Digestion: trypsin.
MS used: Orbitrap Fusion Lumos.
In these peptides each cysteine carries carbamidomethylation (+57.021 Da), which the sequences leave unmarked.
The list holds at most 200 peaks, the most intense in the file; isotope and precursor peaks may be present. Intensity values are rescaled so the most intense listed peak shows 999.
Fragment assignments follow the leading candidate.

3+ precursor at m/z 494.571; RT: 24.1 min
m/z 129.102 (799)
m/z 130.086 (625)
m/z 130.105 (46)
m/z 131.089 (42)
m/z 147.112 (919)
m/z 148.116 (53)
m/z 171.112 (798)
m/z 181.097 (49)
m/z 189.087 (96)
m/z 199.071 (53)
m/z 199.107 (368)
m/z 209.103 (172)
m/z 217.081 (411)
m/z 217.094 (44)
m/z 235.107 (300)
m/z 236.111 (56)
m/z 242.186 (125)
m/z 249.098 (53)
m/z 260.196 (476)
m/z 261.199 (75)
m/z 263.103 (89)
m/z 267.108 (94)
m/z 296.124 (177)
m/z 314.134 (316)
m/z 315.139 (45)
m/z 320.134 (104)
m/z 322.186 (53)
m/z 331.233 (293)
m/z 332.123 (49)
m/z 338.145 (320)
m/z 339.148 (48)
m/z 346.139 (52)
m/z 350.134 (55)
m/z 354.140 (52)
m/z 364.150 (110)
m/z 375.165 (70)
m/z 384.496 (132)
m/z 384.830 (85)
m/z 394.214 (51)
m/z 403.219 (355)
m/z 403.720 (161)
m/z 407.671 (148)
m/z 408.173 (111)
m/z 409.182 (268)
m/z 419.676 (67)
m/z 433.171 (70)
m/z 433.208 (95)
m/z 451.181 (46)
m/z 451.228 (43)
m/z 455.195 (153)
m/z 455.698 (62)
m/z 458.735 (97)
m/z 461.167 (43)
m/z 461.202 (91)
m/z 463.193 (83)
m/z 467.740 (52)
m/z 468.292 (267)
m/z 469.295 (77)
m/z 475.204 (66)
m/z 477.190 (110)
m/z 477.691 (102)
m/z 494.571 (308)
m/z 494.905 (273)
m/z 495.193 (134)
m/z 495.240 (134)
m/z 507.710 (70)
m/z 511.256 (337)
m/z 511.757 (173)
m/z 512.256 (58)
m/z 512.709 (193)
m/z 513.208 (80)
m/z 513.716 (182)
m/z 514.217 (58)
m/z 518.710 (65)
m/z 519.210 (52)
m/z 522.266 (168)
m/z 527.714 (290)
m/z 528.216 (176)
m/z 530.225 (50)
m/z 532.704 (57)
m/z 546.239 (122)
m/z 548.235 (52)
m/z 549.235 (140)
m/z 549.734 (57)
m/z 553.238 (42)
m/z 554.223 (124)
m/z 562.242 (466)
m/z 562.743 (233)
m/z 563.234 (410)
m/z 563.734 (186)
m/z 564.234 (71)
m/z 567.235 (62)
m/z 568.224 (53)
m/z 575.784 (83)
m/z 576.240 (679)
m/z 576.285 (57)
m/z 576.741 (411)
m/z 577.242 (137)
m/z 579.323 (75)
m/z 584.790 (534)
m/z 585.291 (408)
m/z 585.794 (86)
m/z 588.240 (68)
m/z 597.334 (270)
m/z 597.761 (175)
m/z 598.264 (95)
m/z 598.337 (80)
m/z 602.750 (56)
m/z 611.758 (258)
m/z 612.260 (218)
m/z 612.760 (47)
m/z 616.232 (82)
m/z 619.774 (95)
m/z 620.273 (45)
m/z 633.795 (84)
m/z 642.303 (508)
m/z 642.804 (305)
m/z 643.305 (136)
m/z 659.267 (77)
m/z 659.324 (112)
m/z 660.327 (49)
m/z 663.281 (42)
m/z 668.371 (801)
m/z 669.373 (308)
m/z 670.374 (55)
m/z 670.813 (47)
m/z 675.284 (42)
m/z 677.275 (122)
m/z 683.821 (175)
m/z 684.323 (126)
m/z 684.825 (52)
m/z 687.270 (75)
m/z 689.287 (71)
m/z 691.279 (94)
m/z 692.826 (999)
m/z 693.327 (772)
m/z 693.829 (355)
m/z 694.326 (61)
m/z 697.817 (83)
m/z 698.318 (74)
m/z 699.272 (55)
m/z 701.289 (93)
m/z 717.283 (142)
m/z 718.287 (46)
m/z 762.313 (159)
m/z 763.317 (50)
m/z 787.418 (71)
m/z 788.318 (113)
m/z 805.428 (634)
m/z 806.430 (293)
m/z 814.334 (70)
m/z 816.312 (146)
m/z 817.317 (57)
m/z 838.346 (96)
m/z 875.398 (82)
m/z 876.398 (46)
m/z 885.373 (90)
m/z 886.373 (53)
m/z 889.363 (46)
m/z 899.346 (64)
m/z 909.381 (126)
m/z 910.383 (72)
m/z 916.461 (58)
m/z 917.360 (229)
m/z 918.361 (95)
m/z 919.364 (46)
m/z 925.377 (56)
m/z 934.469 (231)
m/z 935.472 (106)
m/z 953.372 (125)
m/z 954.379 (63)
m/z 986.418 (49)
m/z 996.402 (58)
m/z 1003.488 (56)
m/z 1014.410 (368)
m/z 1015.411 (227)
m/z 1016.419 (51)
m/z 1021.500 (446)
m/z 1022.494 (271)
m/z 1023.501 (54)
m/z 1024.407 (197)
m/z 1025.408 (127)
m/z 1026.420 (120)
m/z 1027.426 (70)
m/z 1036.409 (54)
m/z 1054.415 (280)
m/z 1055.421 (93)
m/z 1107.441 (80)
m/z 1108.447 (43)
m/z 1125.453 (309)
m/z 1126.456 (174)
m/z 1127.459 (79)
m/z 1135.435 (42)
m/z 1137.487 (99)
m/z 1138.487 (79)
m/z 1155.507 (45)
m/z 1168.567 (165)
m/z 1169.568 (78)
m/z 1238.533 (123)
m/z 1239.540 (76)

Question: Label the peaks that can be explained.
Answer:
y1 +K: 147.112
y2 +L: 260.196
y3 +A: 331.233
y4 +H: 468.292
y5 +E: 597.334
y6 +A: 668.371
y7 +H: 805.428
y7(2+): 403.219
y8 +E: 934.469
y8(2+): 467.740
y9 +S: 1021.500
y9(2+): 511.256
y10 +F: 1168.567
y10(2+): 584.790
y11(2+) +D: 642.303
y12(2+) +T: 692.826
b2 +PT: 199.107
b3 +D: 314.134
b4 +F: 461.202
b5 +S: 548.235
b6 +E: 677.275
b7 +H: 814.334
b7(2+): 407.671
b8 +A: 885.373
b9 +E: 1014.410
b9(2+): 507.710
b10(2+) +H: 576.240
b11(2+) +A: 611.758
y1-H2O: 129.102
y1-NH3: 130.086
y2-H2O: 242.186
y5-H2O: 579.323
y7-H2O: 787.418
y7-H2O(2+): 394.214
y8-H2O: 916.461
y8-H2O(2+): 458.735
y9-H2O: 1003.488
y10-H2O(2+): 575.784
y11-NH3(2+): 633.795
y12-H2O(2+): 683.821
b2-H2O: 181.097
b3-H2O: 296.124
b5-H2O: 530.225
b6-H2O: 659.267
b9-H2O: 996.402
b10-H2O(2+): 567.235
b11-H2O(2+): 602.750
a2: 171.112
a4: 433.208
a9: 986.418
precursor(3+): 494.571
int. TD-CO: 189.087
int. TD-H2O: 199.071
int. HA: 209.103
int. TD: 217.081
int. FS: 235.107
int. EH-H2O: 249.098
int. DF: 263.103
int. EH: 267.108
int. EHA-H2O: 320.134
int. HAL: 322.186
int. DFS-H2O: 332.123
int. EHA: 338.145
int. TDF-H2O: 346.139
int. DFS: 350.134
int. SEH: 354.140
int. TDF: 364.150
int. AEHA: 409.182
int. TDFS: 451.181
int. EHAL: 451.228
int. HAEH: 475.204
y1-H2O 13C: 130.105
y1-NH3 13C: 131.089
y1 13C: 148.116
int. FS 13C: 236.111
y2 13C: 261.199
b3 13C: 315.139
int. EHA 13C: 339.148
y7(2+) 13C: 403.720
b7(2+) 13C: 408.173
y4 13C: 469.295
precursor(3+) 13C: 494.905
precursor(3+) 13C2: 495.240
y9(2+) 13C: 511.757
y9(2+) 13C2: 512.256
y10-H2O(2+) 13C: 576.285
b10(2+) 13C: 576.741
b10(2+) 13C2: 577.242
y10(2+) 13C: 585.291
y10(2+) 13C2: 585.794
y5 13C: 598.337
b11(2+) 13C: 612.260
b11(2+) 13C2: 612.760
y11(2+) 13C: 642.804
y11(2+) 13C2: 643.305
y6 13C: 669.373
y6 13C2: 670.374
y12-H2O(2+) 13C: 684.323
y12-H2O(2+) 13C2: 684.825
y12(2+) 13C: 693.327
y12(2+) 13C2: 693.829
y12(2+) 13C3: 694.326
y7 13C: 806.430
b8 13C: 886.373
y8 13C: 935.472
b9 13C: 1015.411
b9 13C2: 1016.419
y10 13C: 1169.568

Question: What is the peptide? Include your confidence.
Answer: PTDFSEHAEHALK (prob. 99%)

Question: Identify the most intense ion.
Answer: m/z 692.826 represents y12(2+), namely the last 12 residues (TDFSEHAEHALK), charge 2+.

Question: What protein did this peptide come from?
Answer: UspA domain protein (Fjoh_1627, A5FJF6), residues 7 to 19.

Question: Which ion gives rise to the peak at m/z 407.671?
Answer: Ion b7(2+) is the peak at m/z 407.671: the first 7 residues (PTDFSEH), charge 2+.